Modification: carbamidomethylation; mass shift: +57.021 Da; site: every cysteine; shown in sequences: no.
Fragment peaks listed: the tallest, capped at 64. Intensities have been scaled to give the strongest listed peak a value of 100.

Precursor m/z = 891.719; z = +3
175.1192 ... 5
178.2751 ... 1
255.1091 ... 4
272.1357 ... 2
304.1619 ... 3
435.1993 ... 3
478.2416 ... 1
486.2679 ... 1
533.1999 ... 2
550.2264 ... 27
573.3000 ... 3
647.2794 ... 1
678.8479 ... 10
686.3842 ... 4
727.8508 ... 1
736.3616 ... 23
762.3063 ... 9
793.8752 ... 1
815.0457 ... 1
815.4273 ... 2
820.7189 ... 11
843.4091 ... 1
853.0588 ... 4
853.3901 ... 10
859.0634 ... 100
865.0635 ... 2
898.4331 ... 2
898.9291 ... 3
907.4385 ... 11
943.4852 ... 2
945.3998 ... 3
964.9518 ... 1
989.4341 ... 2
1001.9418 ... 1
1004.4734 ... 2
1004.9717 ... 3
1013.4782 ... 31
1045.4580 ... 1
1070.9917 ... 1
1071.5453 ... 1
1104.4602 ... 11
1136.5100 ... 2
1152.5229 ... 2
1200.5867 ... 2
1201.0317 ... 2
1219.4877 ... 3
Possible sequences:
1. DRYDPDQVDDREQQELSLS[Phospho]ER (prob. 0.95)
Monoisotopic mass: 2672.1351 Da | Explained intensity: 87% | Species: Saccharomyces cerevisiae | Residues the ladder does not order: D1-R2, Q7-V8, R11-E15, L18-S19
Assigned peaks:
175.1192 ... 5 [y(1)]
178.2751 ... 1 [?]
255.1091 ... 4 [b(2)-17]
272.1357 ... 2 [b(2)]
304.1619 ... 3 [y(2)]
435.1993 ... 3 [b(3)]
478.2416 ... 1 [?]
486.2679 ... 1 [y(4)-98]
533.1999 ... 2 [b(4)-17]
550.2264 ... 27 [b(4)]
573.3000 ... 3 [y(5)-98]
647.2794 ... 1 [b(5)]
678.8479 ... 10 [y(11)-98^2+]
686.3842 ... 4 [y(6)-98]
727.8508 ... 1 [?]
736.3616 ... 23 [y(12)-98^2+]
762.3063 ... 9 [b(6)]
793.8752 ... 1 [y(13)-98^2+]
815.0457 ... 1 [?]
815.4273 ... 2 [y(7)-98]
820.7189 ... 11 [?]
843.4091 ... 1 [y(14)-98^2+]
853.0588 ... 4 [?]
853.3901 ... 10 [?]
859.0634 ... 100 [p-98^3+]
865.0635 ... 2 [?]
898.4331 ... 2 [?]
898.9291 ... 3 [?]
907.4385 ... 11 [y(15)-98^2+]
943.4852 ... 2 [y(8)-98]
945.3998 ... 3 [b(15)^2+]
964.9518 ... 1 [y(16)-98^2+]
989.4341 ... 2 [b(8)]
1001.9418 ... 1 [b(16)^2+]
1004.4734 ... 2 [?]
1004.9717 ... 3 [?]
1013.4782 ... 31 [y(17)-98^2+]
1045.4580 ... 1 [b(17)^2+]
1070.9917 ... 1 [y(18)-98^2+]
1071.5453 ... 1 [y(9)-98]
1104.4602 ... 11 [b(9)]
1136.5100 ... 2 [b(19)-98^2+]
1152.5229 ... 2 [y(19)-98^2+]
1200.5867 ... 2 [y(10)-98]
1201.0317 ... 2 [b(20)-98^2+]
1219.4877 ... 3 [b(10)]

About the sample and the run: The specimen is from Saccharomyces cerevisiae. Recorded for this sample: run type: fraction series; material: purified MCM2-7 double hexamer-Sld3/Sld7 protein complex; treatment: BS3 crosslinking; dose: 5 mM BS3; extract: tryptic peptides, size exclusion enriched crosslinked peptides; fraction: SEC fraction 9. Peptides were produced with trypsin as the protease. These spectra were measured on Orbitrap Fusion Lumos.